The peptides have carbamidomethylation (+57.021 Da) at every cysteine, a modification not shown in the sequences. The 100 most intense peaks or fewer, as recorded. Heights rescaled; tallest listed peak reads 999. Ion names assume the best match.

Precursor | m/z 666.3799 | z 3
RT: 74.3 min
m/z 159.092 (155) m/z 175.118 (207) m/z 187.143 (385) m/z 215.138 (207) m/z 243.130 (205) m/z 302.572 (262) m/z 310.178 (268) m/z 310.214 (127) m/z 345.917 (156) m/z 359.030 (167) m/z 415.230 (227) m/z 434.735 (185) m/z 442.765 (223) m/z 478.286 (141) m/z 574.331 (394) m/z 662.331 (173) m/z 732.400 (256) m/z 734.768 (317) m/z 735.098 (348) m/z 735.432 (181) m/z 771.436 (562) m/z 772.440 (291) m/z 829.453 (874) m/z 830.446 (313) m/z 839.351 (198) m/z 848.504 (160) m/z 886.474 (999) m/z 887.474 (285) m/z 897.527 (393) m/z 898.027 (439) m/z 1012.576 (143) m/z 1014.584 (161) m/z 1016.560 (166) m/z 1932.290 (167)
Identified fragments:
- y1, 175.118
- y9^2+, 415.230
- y10-H2O^2+, 434.735
- b8^2+, 442.765
- b9^2+, 478.286
- y6, 574.331
- y8, 732.400
- b7, 771.436
- b7 13C, 772.440
- y9, 829.453
- y10, 886.474
- y10 13C, 887.474
- b10, 1012.576
Sequence: [Acetyl]-ATKPFAIIAGVGPGTGASIAR
Estimated confidence: 0.90
Mods: acetylation on the N-terminus
Elemental formula: C90H149N25O26
Precursor error: +3.7 ppm
Intensity explained: 49%
Cleavages seen: 9 of 20
From protein: Oxidoreductase (ASPBRDRAFT_202264, A0A1L9UZY0)
Residues: 2-22
Organism: Aspergillus brasiliensis
Residues whose order the peaks leave open: A1-I7, G14-T15, G16-A20

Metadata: Sample: Aspergillus brasiliensis CBS 101740. Recorded for this sample: strain: CBS 101740; material: conidia; treatment: pulsed light; dose: 1.24 J/cm2. For digestion, trypsin was used. Acquired on Q Exactive HF.